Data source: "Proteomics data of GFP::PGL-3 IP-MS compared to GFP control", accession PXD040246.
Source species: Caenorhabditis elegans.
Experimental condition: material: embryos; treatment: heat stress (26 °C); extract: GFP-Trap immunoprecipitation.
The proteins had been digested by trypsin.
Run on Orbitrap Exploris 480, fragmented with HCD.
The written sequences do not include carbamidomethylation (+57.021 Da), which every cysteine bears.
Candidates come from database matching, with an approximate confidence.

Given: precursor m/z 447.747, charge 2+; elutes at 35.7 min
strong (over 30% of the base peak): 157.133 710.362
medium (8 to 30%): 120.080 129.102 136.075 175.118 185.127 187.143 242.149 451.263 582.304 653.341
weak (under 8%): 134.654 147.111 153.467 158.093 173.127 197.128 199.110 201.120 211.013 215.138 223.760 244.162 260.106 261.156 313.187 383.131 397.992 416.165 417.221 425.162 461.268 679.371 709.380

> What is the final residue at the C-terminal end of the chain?
Arginine, symbol R.

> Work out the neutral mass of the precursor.
893.479 Da = 2 × (m/z − 1.00728).

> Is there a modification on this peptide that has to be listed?
None.

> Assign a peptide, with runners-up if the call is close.
ALGAMYLR
Probability: 0.99

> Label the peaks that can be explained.
y1 (175.118), y3 (451.263), y4 (582.304), y5 (653.341), y6 (710.362), b2 (185.127), b3 (242.149), b4 (313.187), y1-NH3 (158.093), a2 (157.133), internal GAM (260.106), imm. Y (136.075)

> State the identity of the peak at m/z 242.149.
The ion b3 accounts for m/z 242.149: the first 3 residues (ALG), charge 1+.